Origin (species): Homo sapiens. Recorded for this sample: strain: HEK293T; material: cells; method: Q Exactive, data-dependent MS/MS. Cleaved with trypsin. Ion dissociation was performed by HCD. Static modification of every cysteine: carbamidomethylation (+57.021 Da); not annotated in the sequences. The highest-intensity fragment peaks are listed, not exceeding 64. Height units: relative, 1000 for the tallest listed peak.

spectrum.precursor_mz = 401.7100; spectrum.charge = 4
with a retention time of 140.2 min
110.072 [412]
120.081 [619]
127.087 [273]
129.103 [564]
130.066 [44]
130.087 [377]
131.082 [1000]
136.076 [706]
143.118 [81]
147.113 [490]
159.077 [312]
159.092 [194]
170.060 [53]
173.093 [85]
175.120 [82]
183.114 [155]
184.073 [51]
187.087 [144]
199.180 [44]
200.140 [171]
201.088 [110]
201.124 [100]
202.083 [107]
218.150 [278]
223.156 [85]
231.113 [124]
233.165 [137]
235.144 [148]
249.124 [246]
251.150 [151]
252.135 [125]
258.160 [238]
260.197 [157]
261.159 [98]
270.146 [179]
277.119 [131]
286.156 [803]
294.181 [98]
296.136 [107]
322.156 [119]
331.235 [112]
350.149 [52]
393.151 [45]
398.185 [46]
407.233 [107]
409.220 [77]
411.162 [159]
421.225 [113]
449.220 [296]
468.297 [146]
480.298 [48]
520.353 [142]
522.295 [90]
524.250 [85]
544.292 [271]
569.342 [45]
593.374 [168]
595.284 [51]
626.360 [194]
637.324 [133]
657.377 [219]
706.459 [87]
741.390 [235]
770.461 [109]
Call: VWYVSN(+0.98)IDGTHIAK
Reliability: confident
Other candidates: none
Precursor error: +4.2 ppm | Bonds covered: 9 of 13 | Source protein: Glucose-6-phosphate isomerase (GPI, P06744) | Measured neutral mass: 1602.811 Da | Order taken from the database: V1-W2, V4-I7
Identified fragments: y1 = 147.113, y2 = 218.150, y3 = 331.235, y4 = 468.297, y5 = 569.342, y6 = 626.360, y7 = 741.390, b2 = 286.156, b3 = 449.220, y1-H2O = 129.103, y1-NH3 = 130.087, y2-H2O = 200.140, y2-NH3 = 201.124, a2 = 258.160, a3 = 421.225, int. GTH = 296.136, int. GTHI = 409.220, int. DGTH = 411.162, Imm-H = 110.072, Imm-Y = 136.076, Imm-W = 159.092